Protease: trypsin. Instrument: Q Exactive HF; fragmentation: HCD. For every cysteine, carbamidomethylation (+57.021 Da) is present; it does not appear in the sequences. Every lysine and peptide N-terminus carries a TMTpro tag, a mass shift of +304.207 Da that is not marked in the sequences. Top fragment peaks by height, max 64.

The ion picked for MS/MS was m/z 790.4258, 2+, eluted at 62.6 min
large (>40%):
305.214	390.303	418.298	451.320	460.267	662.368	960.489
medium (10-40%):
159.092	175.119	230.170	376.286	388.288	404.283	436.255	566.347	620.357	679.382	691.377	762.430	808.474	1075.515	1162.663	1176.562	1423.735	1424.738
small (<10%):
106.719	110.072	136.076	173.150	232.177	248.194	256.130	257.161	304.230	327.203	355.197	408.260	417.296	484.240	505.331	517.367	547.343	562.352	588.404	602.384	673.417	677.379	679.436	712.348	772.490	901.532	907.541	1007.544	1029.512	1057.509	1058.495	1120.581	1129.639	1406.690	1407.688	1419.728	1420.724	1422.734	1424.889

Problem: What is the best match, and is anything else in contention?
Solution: VTN(+0.98)GLASGDWVR
Confidence: 99%

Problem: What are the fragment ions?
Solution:
- y1, 175.119
- y3, 460.267
- y9, 960.489
- y10, 1075.515
- y11, 1176.562
- b1, 404.283
- b2, 505.331
- b3, 620.357
- b4, 677.379
- b9, 1120.581
- y2-NH3, 257.161
- y10-H2O, 1057.509
- y10-NH3, 1058.495
- a1, 376.286
- immonium W, 159.092
- whole tag, 305.214

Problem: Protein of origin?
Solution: Protein KINASE OF THE OUTER CHLOROPLAST MEMBRANE 1 (KOC1, Q8RWX4), residues 404 to 415 (other genes whose proteins hold it: 1).

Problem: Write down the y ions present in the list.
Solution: y1, y3, y9, y10 and y11.

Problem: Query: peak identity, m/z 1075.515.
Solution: The annotation at m/z 1075.515 is y10, which stands for the last 10 residues (NGLASGDWVR), charge 1+.

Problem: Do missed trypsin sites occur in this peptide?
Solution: No, none.